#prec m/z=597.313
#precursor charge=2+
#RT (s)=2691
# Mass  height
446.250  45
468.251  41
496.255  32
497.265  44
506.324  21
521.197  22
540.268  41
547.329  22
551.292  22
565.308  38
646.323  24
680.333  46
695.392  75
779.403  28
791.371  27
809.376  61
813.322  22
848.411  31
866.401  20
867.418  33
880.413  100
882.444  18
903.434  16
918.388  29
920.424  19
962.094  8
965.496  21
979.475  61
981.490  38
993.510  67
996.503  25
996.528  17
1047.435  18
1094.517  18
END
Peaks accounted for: 551.292 = y4, 680.333 = y5, 791.371 = y6-H2O, 809.376 = y6, 880.413 = y7
Proposed sequence: SILAEEYNVR, probability 99%
Calculated monoisotopic mass: 1192.6088 Da | Intensity explained: 22% | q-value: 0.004 | Protein match: Na+/H+ antiporter (Fjoh_4062, A5FCK8) | Location: 413-422 | Species: Flavobacterium johnsoniae | Measured neutral mass: 1192.611 Da | Residues whose order the peaks leave open: S1-L3, Y7-R10

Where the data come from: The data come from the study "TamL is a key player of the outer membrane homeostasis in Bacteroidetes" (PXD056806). The biological material was derived from Flavobacterium johnsoniae. Experimental condition: medium: CYE medium. enzyme=trypsin. Instrument used: timsTOF Pro.